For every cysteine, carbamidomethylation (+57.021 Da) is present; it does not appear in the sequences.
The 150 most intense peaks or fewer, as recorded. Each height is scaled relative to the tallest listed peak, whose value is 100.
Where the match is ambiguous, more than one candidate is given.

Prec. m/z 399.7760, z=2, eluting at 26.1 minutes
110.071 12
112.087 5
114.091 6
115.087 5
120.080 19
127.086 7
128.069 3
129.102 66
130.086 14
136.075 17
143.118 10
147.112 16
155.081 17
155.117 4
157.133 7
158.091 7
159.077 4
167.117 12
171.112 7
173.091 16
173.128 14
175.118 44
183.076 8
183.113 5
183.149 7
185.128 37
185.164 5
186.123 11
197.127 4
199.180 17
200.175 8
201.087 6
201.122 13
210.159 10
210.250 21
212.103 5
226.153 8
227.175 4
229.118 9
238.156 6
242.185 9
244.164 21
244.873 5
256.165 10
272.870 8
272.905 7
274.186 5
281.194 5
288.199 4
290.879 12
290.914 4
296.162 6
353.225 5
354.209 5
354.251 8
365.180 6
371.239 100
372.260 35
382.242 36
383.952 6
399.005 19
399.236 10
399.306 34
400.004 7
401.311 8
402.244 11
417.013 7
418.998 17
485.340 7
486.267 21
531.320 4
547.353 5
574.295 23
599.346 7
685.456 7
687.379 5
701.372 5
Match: LSILKPK (strong)
Molecular formula: C38H71N9O9
Theoretical neutral mass: 797.5375 Da
Matched intensity: 21%
Precursor neutral mass: 797.537 Da
Residues the ladder does not order: none
Fragment assignments: y(1) at 147.11, y(2) at 244.16, y(3) at 372.26, y(4) at 485.34, y(6) at 685.46, b(2) at 201.12, y(1)-H2O at 129.10, y(1)-NH3 at 130.09, y(2)-H2O at 226.15, b(2)-H2O at 183.11, a(2) at 173.13

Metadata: enzyme=trypsin. Mass spectrometer used: Q Exactive HF-X.